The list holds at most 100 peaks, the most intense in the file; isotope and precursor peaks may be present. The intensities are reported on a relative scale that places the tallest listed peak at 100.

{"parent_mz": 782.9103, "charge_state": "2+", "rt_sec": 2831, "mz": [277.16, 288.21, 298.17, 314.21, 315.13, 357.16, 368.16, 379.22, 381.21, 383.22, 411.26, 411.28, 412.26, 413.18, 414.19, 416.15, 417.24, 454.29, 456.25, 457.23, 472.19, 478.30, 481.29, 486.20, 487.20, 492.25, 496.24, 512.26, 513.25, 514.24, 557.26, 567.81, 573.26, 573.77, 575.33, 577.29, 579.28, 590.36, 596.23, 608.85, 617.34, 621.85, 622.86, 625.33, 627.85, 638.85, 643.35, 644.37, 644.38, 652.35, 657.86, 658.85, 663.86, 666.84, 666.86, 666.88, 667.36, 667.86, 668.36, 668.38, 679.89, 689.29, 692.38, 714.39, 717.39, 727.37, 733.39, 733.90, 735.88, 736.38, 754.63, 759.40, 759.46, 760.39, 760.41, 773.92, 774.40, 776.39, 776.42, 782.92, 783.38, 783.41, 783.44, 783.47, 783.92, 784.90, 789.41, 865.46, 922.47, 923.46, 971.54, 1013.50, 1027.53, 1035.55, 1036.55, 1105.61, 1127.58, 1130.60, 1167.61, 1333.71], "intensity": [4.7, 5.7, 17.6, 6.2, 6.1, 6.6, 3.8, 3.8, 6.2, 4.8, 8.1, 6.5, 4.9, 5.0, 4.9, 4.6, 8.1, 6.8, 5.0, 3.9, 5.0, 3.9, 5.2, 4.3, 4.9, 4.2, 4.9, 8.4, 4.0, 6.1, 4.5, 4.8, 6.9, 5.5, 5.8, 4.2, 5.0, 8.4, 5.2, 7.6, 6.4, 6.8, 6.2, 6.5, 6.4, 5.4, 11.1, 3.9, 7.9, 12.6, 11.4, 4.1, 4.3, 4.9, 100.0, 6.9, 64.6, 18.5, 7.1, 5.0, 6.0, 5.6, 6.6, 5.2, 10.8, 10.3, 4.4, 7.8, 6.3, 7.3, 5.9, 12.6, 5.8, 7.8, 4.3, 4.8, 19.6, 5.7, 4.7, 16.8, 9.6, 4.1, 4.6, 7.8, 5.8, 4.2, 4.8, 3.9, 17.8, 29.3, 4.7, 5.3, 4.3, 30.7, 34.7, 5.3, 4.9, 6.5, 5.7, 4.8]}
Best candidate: MTPTVLYDVQELR
Reliability: confident
Mods: none
Formula: C69H113N17O22S
Precursor mass error: +6.0 ppm
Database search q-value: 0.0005
Observed mass: 1563.806 Da
Residues whose order the peaks leave open: P3-T4, V9-Q10, E11-R13
Labelled peaks:
298.17: int(PTV)
314.21: int(TVL)
411.26: int(PTVL)
413.18: b4-H2O
417.24: y3
512.26: b5-H2O
567.81: y9 2+
625.33: b6-H2O
643.35: b6
644.38: y5
657.86: y11-H2O 2+
666.86: y11 2+
667.36: y11 2+ 13C
667.86: y11 2+ 13C2
668.36: y11 2+ 13C3
717.39: y12 2+
759.40: y6
760.41: y6 13C
774.40: parent-NH3 2+
922.47: y7
1035.55: y8
1036.55: y8 13C

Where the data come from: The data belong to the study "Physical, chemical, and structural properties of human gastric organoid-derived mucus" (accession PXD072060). Species in the dataset: Homo sapiens and Sus scrofa domesticus. The digesting enzyme was trypsin. Instrument for these spectra: Bruker Daltonics timsTOF series.